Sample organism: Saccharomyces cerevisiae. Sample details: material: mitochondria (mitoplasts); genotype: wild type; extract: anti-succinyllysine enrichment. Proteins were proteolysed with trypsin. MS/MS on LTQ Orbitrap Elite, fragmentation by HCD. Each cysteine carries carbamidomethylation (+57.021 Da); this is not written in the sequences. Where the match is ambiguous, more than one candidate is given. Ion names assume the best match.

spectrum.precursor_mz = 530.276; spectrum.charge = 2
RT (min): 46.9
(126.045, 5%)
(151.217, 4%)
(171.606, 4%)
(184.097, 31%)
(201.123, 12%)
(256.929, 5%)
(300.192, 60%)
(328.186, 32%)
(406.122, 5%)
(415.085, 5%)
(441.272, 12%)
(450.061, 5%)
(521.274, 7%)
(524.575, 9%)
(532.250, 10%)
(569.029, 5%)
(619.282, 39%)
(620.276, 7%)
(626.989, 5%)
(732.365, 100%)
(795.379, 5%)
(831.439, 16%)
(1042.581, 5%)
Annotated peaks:
  532.250 y(4)
  619.282 y(5)
  732.365 y(6)
  831.439 y(7)
  328.186 b(2)
  441.272 b(3)
  201.123 a(1)
  300.192 a(2)
  521.274 p-H2O++
Top candidate: K[+100.0160]VLSENNR (90%)
PTMs: succinylation on K1
Theoretical neutral mass: 1058.5356 Da
Explained intensity: 74%
Bonds covered: 4 of 7
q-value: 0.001
Source protein: ATP synthase subunit 5, mitochondrial (ATP5, P09457)
Protein positions: 107-114
Protein's organism: Saccharomyces cerevisiae
Neutral mass: 1058.537 Da
Stretches of unproven order: E5-R8